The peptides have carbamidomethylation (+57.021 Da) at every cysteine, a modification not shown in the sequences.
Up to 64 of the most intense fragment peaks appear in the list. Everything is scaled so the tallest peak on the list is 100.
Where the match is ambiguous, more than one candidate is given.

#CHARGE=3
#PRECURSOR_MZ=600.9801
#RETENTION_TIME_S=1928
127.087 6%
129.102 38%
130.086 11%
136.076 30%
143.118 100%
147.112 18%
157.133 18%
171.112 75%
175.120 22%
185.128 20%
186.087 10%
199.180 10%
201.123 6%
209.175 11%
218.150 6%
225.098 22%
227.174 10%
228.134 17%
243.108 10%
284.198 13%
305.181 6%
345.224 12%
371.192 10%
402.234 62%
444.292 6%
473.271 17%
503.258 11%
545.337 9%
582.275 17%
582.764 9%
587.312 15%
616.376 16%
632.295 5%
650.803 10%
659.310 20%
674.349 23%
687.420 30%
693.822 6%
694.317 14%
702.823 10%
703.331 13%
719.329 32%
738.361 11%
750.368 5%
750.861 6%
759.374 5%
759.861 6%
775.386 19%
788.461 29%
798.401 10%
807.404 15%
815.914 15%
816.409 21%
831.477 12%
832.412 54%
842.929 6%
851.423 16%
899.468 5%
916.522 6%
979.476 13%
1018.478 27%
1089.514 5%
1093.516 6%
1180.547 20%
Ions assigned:
147.11: y1
218.15: y2
305.18: y3
402.23: y4
473.27: y5
587.31: y6
674.35: y7
775.39: y8
832.41: y9
979.48: y10
1093.52: y11
1180.55: y12
659.31: y13(2+)
702.82: y14(2+)
759.37: y15(2+)
815.91: y16(2+)
851.42: y17(2+)
171.11: b2
284.20: b3
129.10: y1-H2O
130.09: y1-NH3
201.12: y2-NH3
228.13: y5-H2O(2+)
582.28: y12-NH3(2+)
650.80: y13-NH3(2+)
693.82: y14-H2O(2+)
694.32: y14-NH3(2+)
750.37: y15-H2O(2+)
750.86: y15-NH3(2+)
807.40: y16-NH3(2+)
842.93: y17-NH3(2+)
143.12: a2
157.13: AL-CO internal
185.13: AL internal
186.09: NA internal
199.18: LL-CO internal
225.10: SH internal
227.17: LL internal
703.33: y14(2+)+i
816.41: y16(2+)+i
Peptide call: VALLSHSNFGTSNAPSAK
Chance of being right: 99%
Mods: none | Precursor error: +1.0 ppm | Measured neutral mass: 1799.918 Da

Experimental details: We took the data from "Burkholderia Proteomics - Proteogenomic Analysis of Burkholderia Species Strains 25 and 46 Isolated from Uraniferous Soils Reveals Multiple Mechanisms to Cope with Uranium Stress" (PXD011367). Material from Burkholderia sp. H5.7(2011) was analysed. Conditions of this sample: strain: SRS-46; genome: SAMN08567954; material: cells; treatment: uranyl nitrate; dose: 1000 µM uranium; time: 1 day; medium: 4 M medium with 0.04% yeast extract. Protein cleavage by trypsin. Recorded on Q Exactive.